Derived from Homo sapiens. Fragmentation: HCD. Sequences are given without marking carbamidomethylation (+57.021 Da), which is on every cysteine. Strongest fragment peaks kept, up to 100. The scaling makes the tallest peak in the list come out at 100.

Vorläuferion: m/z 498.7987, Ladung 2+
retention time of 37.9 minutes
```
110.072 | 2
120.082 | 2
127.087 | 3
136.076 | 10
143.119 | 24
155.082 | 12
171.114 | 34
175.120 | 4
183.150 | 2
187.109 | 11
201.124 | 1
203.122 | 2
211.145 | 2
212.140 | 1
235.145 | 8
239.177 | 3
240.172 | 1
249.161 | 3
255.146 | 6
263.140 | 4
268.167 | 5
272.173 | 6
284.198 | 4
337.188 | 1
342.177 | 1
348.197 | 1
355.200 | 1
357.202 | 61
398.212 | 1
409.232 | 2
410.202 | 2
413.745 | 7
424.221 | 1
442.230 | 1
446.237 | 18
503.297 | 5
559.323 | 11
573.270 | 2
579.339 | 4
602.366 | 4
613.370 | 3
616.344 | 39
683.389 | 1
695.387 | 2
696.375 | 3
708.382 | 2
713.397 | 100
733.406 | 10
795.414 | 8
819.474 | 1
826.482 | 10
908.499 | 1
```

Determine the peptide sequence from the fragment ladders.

The uncharged mass of the precursor at m/z 498.7987 (2+) is 995.583 Da.

y series (read from the C-terminus; start 19.018, water plus a proton):
y1 175.120: +156.102 = R
y2 272.173: +97.053 = P
y4 446.237: +174.064 = a gap consistent with S + S
y5 559.323: +113.086 = L/I
y6 616.344: +57.021 = G
y7 713.397: +97.053 = P
y8 826.482: +113.085 = L/I
From the final y ion to the whole peptide (MH+): 170.11 = a gap that may be A + V, or G + L/I (this step gives no order)

From a start of one proton (1.007), the b ions read from the N-terminal end:
b2 171.114: +170.107 = a gap that may be A + V, or G + L/I (this step gives no order)
b3 284.198: +113.084 = L/I

Result: {170.107}LPGL{174.064}PR, incomplete where a mass is shown. Leu and Ile weigh the same, so both are written L.

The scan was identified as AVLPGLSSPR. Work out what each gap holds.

170.107 Da is AV, whose residues add up to 170.106.
174.064 Da is SS, whose residues add up to 174.064.
Whole peptide: calculated 995.576 Da, measured 995.583.

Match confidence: 99%
Peaks accounted for:
713.397 → y7
357.202 → y7++
616.344 → y6
171.114 → b2
143.119 → a2
446.237 → y4
155.082 → internal PG
559.323 → y5
826.482 → y8
413.745 → y8++
272.173 → y2
255.146 → y2-NH3
268.167 → internal LPG
284.198 → b3
175.120 → y1
696.375 → y7-NH3
127.087 → internal PG-CO
183.150 → internal LP-CO
695.387 → y7-H2O
211.145 → internal LP
201.124 → internal LS
355.200 → internal PGLS
348.197 → y7-H2O++
442.230 → internal PGLSS
342.177 → y3-NH3